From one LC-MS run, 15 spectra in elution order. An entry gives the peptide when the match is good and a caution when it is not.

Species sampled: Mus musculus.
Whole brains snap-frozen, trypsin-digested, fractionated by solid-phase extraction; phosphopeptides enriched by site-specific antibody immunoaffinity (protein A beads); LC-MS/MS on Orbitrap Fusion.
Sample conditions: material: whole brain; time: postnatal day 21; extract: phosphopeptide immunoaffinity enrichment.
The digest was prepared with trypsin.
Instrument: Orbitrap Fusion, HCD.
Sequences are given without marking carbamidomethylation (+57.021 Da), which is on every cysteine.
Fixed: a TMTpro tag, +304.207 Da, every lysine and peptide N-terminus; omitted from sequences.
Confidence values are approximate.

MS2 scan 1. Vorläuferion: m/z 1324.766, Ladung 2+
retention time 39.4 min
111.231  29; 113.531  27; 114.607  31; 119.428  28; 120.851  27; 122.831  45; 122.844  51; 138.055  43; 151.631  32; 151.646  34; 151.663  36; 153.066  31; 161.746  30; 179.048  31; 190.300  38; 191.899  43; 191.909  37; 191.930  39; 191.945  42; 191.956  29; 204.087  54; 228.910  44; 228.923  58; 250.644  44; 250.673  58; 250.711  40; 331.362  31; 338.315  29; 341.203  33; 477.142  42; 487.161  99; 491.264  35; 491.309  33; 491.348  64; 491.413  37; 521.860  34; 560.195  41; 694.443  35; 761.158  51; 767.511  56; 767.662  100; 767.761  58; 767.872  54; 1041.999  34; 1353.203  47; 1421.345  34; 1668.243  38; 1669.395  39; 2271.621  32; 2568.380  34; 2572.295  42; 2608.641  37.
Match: unassigned

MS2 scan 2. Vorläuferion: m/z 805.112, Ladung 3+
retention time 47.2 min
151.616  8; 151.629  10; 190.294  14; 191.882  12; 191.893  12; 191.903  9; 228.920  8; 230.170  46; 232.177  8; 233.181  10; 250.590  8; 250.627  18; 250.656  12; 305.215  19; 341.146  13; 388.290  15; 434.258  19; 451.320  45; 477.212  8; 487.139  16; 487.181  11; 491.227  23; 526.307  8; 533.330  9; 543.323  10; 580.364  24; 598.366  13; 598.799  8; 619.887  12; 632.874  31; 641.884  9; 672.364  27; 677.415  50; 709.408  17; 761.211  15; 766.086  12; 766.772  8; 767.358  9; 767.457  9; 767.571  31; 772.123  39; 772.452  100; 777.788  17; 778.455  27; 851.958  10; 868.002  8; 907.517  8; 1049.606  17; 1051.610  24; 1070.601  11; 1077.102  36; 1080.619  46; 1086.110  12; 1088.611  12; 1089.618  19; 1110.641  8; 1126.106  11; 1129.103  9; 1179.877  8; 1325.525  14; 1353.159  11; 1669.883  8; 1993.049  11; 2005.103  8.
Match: IDGIAEAAPQHLDTPEK
ID confidence: weak, 55%
Not ruled out: something else - weak, 45%
Interpreted peaks: 305.215 intact tag, 451.320 y1, 533.330 b2, 580.364 y2, 677.415 y3, 778.455 y4

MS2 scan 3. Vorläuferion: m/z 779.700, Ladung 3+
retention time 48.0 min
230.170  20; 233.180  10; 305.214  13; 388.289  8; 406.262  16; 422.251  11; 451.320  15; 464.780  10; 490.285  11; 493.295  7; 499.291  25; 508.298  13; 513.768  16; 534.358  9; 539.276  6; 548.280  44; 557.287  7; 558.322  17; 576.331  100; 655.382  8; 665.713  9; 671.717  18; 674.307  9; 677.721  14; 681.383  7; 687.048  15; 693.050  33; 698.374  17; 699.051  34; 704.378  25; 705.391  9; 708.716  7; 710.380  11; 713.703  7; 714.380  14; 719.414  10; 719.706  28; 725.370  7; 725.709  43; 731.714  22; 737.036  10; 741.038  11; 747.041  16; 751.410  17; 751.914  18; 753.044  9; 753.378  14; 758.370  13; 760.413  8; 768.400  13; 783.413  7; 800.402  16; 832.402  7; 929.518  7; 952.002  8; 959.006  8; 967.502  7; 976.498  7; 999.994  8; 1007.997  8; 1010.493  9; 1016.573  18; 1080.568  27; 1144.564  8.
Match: no reliable match

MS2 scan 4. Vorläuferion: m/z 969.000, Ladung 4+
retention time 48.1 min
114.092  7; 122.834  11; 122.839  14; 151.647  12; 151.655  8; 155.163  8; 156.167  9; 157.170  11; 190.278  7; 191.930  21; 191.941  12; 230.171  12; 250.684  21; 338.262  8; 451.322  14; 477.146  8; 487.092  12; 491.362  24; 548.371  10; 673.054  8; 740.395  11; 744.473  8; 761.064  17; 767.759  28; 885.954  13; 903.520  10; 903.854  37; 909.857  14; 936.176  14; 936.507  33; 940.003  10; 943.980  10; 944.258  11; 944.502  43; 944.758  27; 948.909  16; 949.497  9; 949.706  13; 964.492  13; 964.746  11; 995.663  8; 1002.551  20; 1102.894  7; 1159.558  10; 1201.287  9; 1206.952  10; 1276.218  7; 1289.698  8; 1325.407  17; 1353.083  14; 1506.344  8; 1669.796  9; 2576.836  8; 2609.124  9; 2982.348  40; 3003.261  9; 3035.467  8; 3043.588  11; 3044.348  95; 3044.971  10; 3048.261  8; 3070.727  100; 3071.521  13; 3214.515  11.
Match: no peptide assigned

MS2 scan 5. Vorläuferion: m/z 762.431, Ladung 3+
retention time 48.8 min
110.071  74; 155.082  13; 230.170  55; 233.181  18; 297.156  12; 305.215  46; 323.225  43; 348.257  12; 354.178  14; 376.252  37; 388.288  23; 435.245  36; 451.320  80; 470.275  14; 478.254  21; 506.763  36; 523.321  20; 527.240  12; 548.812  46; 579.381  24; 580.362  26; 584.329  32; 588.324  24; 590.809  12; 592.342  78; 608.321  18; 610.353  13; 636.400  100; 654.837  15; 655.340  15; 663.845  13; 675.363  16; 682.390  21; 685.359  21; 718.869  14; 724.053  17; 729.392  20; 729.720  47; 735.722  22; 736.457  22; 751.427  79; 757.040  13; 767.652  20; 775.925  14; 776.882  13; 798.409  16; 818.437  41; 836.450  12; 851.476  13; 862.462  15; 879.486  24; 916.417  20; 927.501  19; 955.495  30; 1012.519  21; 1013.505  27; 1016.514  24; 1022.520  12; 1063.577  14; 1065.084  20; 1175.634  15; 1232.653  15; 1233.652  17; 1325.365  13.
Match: EKDDAPVADGVEK
ID confidence: strong, 90%
Interpreted peaks: 305.215 intact tag, 451.320 y1, 548.812 b4++, 580.362 y2, 584.329 b5++, 682.390 b7++, 736.457 y4, 851.476 y5

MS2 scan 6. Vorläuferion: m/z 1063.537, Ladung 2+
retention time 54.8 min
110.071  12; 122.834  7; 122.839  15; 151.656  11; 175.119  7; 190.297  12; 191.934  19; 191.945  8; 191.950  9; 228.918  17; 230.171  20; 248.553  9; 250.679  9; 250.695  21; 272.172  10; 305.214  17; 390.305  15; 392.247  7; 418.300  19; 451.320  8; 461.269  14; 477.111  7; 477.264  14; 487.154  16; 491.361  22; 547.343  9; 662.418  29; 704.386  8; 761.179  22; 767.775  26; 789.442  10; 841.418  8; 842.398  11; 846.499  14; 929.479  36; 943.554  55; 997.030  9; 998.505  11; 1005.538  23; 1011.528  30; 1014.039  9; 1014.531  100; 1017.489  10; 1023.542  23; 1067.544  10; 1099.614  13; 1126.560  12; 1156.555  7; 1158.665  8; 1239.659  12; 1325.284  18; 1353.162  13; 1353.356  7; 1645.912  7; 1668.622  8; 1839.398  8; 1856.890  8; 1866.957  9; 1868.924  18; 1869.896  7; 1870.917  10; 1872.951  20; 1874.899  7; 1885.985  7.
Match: unassigned

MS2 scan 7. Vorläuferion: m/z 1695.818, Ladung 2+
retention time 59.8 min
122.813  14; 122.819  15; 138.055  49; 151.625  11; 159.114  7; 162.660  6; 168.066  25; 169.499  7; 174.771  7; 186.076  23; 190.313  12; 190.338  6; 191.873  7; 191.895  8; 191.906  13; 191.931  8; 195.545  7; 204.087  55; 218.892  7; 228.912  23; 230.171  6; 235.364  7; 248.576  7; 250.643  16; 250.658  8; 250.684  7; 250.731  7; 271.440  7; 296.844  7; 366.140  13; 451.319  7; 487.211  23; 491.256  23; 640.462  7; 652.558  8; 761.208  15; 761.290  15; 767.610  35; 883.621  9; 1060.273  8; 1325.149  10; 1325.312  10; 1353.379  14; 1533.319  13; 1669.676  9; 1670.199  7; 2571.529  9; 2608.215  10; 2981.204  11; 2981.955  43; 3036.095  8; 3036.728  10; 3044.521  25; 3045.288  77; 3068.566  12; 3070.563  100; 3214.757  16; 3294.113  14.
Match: unassigned

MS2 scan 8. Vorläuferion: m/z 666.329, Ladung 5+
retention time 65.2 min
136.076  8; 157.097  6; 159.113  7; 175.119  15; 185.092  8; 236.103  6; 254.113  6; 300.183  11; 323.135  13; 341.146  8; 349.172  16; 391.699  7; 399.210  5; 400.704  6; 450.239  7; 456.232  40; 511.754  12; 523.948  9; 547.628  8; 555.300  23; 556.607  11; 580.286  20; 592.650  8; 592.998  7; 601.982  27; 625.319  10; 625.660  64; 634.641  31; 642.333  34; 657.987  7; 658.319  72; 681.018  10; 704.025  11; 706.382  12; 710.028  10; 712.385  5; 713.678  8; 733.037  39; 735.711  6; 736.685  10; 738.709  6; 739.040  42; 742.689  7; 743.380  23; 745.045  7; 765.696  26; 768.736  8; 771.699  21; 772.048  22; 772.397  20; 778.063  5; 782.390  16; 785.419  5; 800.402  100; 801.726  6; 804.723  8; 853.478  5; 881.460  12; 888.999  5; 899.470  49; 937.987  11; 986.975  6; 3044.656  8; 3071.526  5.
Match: TCMIAMISPGISSCEYTLNTLRYADR
ID confidence: very weak, 35%
Not ruled out: something else - moderate, 65%
Interpreted peaks: 136.076 immonium Y, 175.119 y1, 254.113 y4-NH3++, 881.460 b5

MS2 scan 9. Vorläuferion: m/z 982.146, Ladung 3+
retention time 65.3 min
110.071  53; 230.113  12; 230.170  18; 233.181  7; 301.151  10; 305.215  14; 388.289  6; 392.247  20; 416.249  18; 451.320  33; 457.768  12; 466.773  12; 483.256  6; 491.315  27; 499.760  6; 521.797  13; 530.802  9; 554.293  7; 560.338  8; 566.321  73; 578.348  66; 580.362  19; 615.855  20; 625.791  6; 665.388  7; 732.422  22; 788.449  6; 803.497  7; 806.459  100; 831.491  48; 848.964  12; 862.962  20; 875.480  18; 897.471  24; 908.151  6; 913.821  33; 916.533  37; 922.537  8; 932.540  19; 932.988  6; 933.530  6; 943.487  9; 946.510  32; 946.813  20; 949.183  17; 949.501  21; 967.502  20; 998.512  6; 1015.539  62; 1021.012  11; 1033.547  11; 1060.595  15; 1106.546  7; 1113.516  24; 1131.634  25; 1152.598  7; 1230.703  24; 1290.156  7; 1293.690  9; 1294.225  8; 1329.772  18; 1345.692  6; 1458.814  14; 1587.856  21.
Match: LLGGWTQAWM(+15.99)SVRMAS(+79.97)SGLT(+79.97)RR
ID confidence: very weak, 5%
Not ruled out: LLGGWTQAWM(+15.99)SVRMASS(+79.97)GLT(+79.97)RR - very weak, 5%; LLGGWTQAWM(+15.99)S(+79.97)VRMASSGLT(+79.97)RR - very weak, 5%; LLGGWTQAWM(+15.99)SVRMAS(+79.97)S(+79.97)GLTRR - very weak, 5%; something else - moderate, 80%
Localization is not certain.
Interpreted peaks (first sequence): 305.215 intact tag, 831.491 b5, 932.540 b6, 1060.595 b7, 1131.634 b8

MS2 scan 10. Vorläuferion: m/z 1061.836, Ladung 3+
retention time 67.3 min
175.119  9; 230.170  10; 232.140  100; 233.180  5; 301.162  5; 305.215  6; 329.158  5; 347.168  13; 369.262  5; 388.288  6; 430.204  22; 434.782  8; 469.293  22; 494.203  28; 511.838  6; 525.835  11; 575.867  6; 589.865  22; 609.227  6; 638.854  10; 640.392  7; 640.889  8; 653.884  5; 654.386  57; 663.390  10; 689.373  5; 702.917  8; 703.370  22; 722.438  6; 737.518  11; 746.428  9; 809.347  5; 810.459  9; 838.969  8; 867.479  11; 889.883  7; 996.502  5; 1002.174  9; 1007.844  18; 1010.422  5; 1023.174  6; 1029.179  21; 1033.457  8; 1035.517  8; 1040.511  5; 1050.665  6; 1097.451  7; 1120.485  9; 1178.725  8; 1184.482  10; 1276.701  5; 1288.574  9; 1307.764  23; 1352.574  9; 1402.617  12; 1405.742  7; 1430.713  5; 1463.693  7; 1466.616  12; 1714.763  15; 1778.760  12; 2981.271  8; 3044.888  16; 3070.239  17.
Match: MT(+79.97)AHLPQEISSRCSTTNIM(+15.99)EPHSR
ID confidence: weak, 40%
Not ruled out: something else - weak, 60%
Interpreted peaks: 175.119 y1, 889.883 y15++, 1033.457 b15-H2O++, 1288.574 y11, 1714.763 y15-CH4SO, 1778.760 y15

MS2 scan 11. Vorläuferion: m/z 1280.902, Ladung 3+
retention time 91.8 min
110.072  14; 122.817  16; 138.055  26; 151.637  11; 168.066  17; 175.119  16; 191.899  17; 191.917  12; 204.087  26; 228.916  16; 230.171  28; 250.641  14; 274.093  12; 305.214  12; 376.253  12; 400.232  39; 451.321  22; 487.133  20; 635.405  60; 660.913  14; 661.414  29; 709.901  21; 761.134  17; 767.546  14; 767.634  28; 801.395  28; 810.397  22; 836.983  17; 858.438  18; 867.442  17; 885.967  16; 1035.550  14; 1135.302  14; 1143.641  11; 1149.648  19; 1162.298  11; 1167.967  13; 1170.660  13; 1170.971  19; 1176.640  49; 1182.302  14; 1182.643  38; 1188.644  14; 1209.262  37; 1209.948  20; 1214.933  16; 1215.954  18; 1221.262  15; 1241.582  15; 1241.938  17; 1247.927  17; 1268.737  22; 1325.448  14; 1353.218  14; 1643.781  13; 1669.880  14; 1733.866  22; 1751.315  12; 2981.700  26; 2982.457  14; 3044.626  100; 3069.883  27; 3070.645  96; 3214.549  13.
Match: not identified

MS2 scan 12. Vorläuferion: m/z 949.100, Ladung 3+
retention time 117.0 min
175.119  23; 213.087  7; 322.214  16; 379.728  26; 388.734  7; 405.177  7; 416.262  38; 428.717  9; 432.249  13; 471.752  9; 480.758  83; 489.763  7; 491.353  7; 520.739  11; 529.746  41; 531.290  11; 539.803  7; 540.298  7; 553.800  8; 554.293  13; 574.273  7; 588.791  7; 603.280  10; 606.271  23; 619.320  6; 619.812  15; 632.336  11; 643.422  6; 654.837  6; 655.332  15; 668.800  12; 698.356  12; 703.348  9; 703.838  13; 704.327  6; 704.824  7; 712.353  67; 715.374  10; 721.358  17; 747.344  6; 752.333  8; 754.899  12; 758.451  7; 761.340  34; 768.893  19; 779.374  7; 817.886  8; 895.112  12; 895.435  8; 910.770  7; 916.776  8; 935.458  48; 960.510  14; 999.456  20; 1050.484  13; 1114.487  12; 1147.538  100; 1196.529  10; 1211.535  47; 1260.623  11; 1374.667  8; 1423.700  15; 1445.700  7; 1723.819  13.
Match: unassigned

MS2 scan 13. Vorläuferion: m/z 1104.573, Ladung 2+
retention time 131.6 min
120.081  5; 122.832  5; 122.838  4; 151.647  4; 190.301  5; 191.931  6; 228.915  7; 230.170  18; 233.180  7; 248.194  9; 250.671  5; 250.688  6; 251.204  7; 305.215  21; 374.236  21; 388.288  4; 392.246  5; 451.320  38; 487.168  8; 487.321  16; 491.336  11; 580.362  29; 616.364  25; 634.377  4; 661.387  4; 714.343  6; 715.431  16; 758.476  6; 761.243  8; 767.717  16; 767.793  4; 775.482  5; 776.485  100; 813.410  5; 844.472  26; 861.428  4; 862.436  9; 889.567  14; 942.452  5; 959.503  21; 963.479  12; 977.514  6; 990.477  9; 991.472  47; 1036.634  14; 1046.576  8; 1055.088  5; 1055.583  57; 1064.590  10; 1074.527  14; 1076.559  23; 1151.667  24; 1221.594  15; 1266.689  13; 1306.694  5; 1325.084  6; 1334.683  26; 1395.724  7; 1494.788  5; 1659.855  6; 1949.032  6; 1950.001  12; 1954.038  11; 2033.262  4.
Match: S(+79.97)IEVENDFLPVEK selected as M+1
ID confidence: strong, 90%
Interpreted peaks: 120.081 immonium F, 305.215 intact tag, 451.320 y1, 487.321 b2-H3PO4, 580.362 y2, 616.364 b3-H3PO4, 714.343 b3, 715.431 b4-H3PO4, 758.476 y4-H2O, 776.485 y4, 813.410 b4, 844.472 b5-H3PO4, 889.567 y5, 942.452 b5, 1036.634 y6, 1055.088 precursor-H3PO4++, 1055.583 precursor-H3PO4++ 13C, 1151.667 y7

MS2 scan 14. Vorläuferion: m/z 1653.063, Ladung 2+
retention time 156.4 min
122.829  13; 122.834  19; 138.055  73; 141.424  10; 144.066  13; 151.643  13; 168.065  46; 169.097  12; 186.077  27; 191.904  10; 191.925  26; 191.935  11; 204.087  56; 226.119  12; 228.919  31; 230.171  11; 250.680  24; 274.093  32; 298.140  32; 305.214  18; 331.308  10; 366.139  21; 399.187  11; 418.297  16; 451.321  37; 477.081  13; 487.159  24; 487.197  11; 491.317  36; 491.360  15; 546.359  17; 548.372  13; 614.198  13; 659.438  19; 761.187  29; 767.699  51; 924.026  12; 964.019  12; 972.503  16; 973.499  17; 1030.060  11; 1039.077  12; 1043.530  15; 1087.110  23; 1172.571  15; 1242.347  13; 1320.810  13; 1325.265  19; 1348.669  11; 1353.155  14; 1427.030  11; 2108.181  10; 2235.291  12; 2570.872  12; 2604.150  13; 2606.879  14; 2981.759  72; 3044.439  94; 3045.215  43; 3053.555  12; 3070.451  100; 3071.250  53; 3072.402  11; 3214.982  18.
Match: unassigned

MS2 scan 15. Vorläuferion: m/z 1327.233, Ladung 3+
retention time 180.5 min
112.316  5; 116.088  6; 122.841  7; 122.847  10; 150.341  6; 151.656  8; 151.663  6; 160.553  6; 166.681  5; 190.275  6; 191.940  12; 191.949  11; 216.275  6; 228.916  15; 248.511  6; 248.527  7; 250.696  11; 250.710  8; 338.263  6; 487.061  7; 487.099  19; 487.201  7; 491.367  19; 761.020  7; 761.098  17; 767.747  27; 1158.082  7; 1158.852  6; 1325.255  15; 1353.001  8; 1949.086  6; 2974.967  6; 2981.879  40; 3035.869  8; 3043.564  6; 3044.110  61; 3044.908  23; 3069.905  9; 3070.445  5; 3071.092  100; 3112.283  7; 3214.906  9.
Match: none found